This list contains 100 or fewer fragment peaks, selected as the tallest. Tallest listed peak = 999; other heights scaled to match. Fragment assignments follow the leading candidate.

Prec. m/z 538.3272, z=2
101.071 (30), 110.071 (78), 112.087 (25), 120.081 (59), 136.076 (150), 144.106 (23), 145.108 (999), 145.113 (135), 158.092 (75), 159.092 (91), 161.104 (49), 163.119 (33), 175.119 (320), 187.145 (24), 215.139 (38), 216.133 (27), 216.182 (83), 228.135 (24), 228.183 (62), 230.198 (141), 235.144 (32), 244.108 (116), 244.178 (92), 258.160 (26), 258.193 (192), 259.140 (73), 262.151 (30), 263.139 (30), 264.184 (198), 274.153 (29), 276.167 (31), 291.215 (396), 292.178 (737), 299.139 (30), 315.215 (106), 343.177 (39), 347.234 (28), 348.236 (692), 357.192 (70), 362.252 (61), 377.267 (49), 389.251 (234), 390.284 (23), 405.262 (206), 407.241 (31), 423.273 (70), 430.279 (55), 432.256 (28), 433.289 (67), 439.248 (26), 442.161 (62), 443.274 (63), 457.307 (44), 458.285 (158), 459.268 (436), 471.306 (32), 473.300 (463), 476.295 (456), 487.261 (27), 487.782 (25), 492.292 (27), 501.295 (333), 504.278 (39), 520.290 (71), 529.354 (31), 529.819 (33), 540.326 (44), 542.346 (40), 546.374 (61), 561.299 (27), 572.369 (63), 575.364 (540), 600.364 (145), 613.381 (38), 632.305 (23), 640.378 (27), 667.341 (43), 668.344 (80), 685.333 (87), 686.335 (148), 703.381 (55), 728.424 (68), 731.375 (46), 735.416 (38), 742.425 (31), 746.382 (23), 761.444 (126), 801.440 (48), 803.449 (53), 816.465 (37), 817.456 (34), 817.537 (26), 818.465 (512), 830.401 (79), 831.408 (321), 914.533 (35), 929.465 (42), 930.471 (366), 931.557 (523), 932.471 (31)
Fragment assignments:
m/z 101.071: Q immonium
m/z 145.108: cleaved tag
m/z 159.092: W immonium
m/z 230.198: a1
m/z 258.193: b1
m/z 291.215: y1
m/z 315.215: b2
m/z 343.177: int GWV
m/z 348.236: y2
m/z 458.285: y3-18
m/z 459.268: y3-17
m/z 473.300: a3
m/z 476.295: y3
m/z 501.295: b3
m/z 529.819: parent-17(2+)
m/z 572.369: a4
m/z 575.364: y4
m/z 600.364: b4
m/z 728.424: b5
m/z 761.444: y5
m/z 801.440: y6-17
m/z 818.465: y6
Best candidate: (itraq4)-LGWVQGK(itraq4), 99%
Modifications: an iTRAQ 4-plex tag on the N-terminus and an iTRAQ 4-plex tag on K7; Molecular formula: C45[13C]6H82N12[15N]2O11; Error: -2.9 ppm; Species: Mus musculus; Residues the ladder does not order: none

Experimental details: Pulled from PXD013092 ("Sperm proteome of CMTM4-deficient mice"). The sample was prepared from Mus musculus. Experimental condition: material: sperm; itraq mix: Cmtm4 knockout and wild type. Enzyme used for proteolysis: trypsin. Data acquired on Q Exactive.